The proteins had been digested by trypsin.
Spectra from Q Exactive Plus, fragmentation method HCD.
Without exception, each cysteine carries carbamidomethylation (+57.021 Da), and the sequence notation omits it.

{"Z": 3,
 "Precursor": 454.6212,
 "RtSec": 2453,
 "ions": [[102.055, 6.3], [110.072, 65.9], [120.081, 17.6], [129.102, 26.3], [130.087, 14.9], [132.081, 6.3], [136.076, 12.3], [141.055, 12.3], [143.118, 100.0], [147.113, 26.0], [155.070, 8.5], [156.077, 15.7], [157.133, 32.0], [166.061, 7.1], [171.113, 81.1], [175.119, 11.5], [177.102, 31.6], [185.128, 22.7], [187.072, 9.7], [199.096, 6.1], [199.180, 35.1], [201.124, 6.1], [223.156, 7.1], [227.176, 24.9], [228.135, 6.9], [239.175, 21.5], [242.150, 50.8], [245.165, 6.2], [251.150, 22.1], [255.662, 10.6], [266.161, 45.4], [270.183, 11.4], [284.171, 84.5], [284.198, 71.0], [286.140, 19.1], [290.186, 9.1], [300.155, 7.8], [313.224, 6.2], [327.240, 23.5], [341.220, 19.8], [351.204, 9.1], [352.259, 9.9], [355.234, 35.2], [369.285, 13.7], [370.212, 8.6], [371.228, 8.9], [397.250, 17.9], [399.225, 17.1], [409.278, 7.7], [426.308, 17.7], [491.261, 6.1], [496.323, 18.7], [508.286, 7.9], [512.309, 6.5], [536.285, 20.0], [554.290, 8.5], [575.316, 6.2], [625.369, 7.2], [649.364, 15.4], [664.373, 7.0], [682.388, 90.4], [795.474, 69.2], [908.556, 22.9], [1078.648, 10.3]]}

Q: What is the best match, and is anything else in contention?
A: VALGLILGEVIHK, probability 0.99

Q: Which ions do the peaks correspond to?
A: a(2) at 143.118, y(6) at 682.388, y(2) at 284.171, b(2) at 171.113, b(3) at 284.198, y(7) at 795.474, imm H at 110.072, ALG internal at 242.150, y(2)-H2O at 266.161, ALGL internal at 355.234, LI-CO internal at 199.180, AL-CO internal at 157.133, y(1)-H2O at 129.102, y(1) at 147.113, LI internal at 227.176, y(8) at 908.556, AL internal at 185.128, IH internal at 251.150, b(4) at 341.220, GEV internal at 286.140, y(4) at 496.323, LGEV internal at 399.225, y(1)-NH3 at 130.087, GE internal at 187.072, LGE internal at 300.155, y(5) at 625.369, IH-CO internal at 223.156, y(6)-H2O at 664.373, imm E at 102.055, a(4) at 313.224

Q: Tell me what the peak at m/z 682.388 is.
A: Ion: y(6). m/z: 682.388. Corresponds to the last 6 residues (GEVIHK), charge 1+.